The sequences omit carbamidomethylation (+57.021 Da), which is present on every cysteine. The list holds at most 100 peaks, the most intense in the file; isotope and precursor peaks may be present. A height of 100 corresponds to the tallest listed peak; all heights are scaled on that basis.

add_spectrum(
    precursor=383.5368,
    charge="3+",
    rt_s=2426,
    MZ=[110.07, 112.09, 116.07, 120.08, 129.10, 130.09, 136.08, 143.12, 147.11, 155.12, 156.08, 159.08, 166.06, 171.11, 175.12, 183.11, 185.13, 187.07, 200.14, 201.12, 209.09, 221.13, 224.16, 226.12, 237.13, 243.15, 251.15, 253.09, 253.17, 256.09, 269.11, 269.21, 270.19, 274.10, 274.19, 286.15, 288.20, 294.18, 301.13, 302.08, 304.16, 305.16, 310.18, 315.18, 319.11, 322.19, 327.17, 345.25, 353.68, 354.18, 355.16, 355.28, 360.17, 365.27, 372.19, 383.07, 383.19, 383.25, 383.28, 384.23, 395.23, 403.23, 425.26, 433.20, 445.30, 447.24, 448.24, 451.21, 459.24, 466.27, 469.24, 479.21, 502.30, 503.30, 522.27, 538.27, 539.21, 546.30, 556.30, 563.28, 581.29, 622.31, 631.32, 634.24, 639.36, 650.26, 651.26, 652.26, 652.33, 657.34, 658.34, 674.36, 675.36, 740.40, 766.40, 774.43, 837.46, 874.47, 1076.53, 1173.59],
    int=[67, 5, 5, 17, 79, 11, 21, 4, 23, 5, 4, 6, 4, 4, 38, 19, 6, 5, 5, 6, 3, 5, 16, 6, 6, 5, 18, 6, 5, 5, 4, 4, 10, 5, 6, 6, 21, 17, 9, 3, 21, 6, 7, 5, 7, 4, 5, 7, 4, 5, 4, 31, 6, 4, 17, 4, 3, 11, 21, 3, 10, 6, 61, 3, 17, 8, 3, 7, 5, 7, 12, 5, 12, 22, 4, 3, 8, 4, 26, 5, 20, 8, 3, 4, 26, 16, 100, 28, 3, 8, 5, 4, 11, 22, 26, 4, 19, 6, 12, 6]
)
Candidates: {"NKEPVDATFK": "90%"}
Mods: none | Monoisotopic mass: 1147.5873 Da | Mass error: +1.1 ppm | Intensity explained: 19% | Bonds covered: 8 of 9 | Peptide ends: one end was not made by the enzyme
Annotation:
147.11	y1 +K
294.18	y2 +F
395.23	y3 +T
466.27	y4 +A
581.29	y5 +D
243.15	b2 +NK
372.19	b3 +E
469.24	b4 +P
129.10	y1-H2O
130.09	y1-NH3
563.28	y5-H2O
226.12	b2-NH3
354.18	b3-H2O
355.16	b3-NH3
120.08	immonium F

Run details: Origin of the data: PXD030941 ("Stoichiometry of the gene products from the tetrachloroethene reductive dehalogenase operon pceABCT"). Cleaved with trypsin. Instrument for these spectra: Orbitrap Exploris 480.